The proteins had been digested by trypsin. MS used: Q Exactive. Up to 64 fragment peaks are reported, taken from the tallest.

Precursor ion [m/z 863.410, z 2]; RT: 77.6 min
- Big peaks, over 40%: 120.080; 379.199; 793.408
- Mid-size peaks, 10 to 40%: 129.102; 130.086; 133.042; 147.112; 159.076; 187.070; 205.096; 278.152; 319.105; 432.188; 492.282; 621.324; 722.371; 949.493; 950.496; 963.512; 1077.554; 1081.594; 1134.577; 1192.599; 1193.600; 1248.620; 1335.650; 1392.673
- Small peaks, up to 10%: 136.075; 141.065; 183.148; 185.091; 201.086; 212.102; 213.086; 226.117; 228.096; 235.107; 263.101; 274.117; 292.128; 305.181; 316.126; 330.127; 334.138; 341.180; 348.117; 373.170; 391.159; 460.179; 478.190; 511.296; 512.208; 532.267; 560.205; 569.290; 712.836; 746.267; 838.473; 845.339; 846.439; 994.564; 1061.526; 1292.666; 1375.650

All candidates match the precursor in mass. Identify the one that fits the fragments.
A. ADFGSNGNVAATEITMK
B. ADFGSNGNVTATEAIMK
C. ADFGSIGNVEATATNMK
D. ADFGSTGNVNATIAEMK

Which one? A, ADFGSNGNVAATEITMK.

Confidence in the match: near certain
Interpreted peaks: [(147.112, "y1"), (278.152, "y2"), (379.199, "y3"), (492.282, "y4"), (621.324, "y5"), (722.371, "y6"), (793.408, "y7"), (963.512, "y9"), (1077.554, "y10"), (1134.577, "y11"), (1248.620, "y12"), (1335.650, "y13"), (1392.673, "y14"), (187.070, "b2"), (334.138, "b3"), (391.159, "b4"), (478.190, "b5"), (129.102, "y1-H2O"), (130.086, "y1-NH3"), (846.439, "y8-H2O"), (1375.650, "y14-NH3"), (316.126, "b3-H2O"), (460.179, "b5-H2O"), (746.267, "b8-NH3"), (845.339, "b9-NH3"), (159.076, "a2"), (205.096, "internal-FG"), (235.107, "internal-DF-CO"), (263.101, "internal-DF"), (274.117, "internal-FGS-H2O"), (292.128, "internal-FGS"), (373.170, "internal-AATE"), (120.080, "Imm-F")]